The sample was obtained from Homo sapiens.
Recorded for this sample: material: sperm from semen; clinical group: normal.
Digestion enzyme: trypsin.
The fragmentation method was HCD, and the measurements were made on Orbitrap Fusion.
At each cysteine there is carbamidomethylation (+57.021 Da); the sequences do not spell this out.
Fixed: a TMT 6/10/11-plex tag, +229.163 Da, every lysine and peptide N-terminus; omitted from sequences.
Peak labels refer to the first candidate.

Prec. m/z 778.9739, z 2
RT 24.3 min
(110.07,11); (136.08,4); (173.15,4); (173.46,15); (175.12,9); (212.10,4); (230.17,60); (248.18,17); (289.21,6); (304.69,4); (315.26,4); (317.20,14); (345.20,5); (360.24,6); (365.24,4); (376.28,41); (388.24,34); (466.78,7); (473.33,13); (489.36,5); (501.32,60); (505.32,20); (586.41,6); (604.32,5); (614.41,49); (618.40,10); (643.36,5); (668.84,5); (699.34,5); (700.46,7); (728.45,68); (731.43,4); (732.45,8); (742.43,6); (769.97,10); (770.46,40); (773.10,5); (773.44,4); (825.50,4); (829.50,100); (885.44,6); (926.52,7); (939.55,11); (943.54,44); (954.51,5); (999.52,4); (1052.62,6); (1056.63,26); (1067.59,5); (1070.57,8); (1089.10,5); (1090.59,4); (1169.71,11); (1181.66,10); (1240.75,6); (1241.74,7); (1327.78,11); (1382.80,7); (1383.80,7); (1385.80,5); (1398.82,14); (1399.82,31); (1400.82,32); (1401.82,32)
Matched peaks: {"internal NP": 212.10, "cleaved tag": 230.17, "a1": 289.21, "b1": 317.20, "a2": 360.24, "y1": 376.28, "b2": 388.24, "a3": 473.33, "b3": 501.32, "y2": 505.32, "a4": 586.41, "b4": 614.41, "y3": 618.40, "a5": 700.46, "b5": 728.45, "y4": 732.45, "prec-H2O++": 769.97, "prec-NH3++": 770.46, "b6": 825.50, "y5": 829.50, "y6-NH3": 926.52, "b7": 939.55, "y6": 943.54, "b8": 1052.62, "y7": 1056.63, "y8": 1169.71, "b9": 1181.66, "y9": 1240.75, "y9 isotope": 1241.74}
First choice: SALLNPNLEK
Probability: 99%
Modified residues: only the fixed ones
Elemental formula: C64[13C]8H123N15[15N]2O20
Theoretical neutral mass: 1555.9339 Da
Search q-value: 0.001
Source protein: Lysozyme-like protein 4 (LYZL4, Q96KX0)
Protein's organism: Homo sapiens
Measured neutral mass: 1555.933 Da